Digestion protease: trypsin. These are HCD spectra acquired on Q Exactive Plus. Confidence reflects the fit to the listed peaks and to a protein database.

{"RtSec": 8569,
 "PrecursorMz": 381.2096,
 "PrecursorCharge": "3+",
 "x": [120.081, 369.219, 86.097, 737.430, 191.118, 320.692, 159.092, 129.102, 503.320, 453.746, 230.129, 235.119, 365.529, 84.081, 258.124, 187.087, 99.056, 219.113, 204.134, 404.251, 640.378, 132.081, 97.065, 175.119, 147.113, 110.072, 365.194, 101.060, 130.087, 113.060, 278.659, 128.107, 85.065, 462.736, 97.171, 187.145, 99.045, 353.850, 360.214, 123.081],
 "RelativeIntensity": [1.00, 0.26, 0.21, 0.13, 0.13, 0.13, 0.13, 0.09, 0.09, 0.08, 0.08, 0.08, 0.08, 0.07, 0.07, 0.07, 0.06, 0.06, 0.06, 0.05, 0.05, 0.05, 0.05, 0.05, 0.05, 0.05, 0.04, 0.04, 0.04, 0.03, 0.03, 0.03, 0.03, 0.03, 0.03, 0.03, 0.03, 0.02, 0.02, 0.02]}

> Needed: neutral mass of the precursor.
1140.607 Da, the result of (m/z minus 1.00728) times 3.

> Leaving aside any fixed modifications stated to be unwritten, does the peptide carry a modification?
No modifications to list.

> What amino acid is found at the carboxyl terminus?
The residue is lysine (K).

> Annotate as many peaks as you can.
147.113 (y1), 204.134 (y2), 404.251 (y4), 503.320 (y5), 640.378 (y6), 320.692 (y6²⁺), 737.430 (y7), 369.219 (y7²⁺), 219.113 (b2), 129.102 (y1-H2O), 130.087 (y1-NH3), 360.214 (y7-H2O²⁺), 453.746 (y8-NH3²⁺), 191.118 (a2), 230.129 (int AW-CO), 235.119 (int PH), 258.124 (int AW), 84.081 (imm(K-NH3)), 86.097 (imm(L/I)), 110.072 (imm(H)), 120.081 (imm(F)), 159.092 (imm(W))

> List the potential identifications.
FAWPHVSLGK 0.99

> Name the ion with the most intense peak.
You are looking at imm(F) at m/z 120.081, which corresponds to the immonium ion of phenylalanine.

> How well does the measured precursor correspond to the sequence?
The theoretical m/z is 381.2099, which gives an error of -0.9 ppm.

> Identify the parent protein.
RNA helicase (fs(1)Yb, A0A075BHV8), residues 401 to 410; it is shared, with other genes numbering 1.

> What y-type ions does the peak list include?
y1, y2, y4, y5, y6 and y7.